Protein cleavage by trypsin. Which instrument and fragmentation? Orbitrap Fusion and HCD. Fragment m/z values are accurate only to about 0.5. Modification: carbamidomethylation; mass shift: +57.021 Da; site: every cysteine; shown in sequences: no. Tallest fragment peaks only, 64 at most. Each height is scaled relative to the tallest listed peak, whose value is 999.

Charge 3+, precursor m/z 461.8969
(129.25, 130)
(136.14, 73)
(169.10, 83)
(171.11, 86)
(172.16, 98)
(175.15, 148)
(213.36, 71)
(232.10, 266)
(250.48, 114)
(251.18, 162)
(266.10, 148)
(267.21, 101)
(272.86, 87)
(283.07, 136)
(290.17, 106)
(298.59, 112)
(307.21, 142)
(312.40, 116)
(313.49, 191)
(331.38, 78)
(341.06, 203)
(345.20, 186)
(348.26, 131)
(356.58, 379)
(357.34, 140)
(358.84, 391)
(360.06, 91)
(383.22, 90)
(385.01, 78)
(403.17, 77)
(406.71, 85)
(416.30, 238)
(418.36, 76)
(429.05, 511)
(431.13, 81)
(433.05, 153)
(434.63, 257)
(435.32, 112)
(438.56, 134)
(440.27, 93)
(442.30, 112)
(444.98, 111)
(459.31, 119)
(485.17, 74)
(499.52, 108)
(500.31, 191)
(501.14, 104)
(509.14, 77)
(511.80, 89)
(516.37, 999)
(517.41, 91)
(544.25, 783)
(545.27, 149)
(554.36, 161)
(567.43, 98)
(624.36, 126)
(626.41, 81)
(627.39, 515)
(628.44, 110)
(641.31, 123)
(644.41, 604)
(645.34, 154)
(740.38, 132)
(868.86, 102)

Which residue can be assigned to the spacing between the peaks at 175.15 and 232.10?
Peak-to-peak difference 56.95; matches glycine (G), residue mass 57.02.

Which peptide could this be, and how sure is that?
DYHQPVQGNLGR
Certainty: 99%
Competing matches: none in contention

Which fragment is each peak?
y_1 at 175.15, y_2 at 232.10, y_3 at 345.20, y_4 at 459.31, y_5 at 516.37, y_6 at 644.41, y_9^2 at 485.17, b_3 at 416.30, b_4 at 544.25, b_4^2 at 272.86, b_5 at 641.31, b_6 at 740.38, y_4-17 at 442.30, a_2 at 251.18, imm(Y) at 136.14, y_5 M+1 at 517.41, b_4 M+1 at 545.27, y_6 M+1 at 645.34

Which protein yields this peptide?
Catalase (katA, A0A1S1NVM4), residues 412 to 423.

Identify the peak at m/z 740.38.
At m/z 740.38 the ion is b_6, which denotes the first 6 residues (DYHQPV), charge 1+.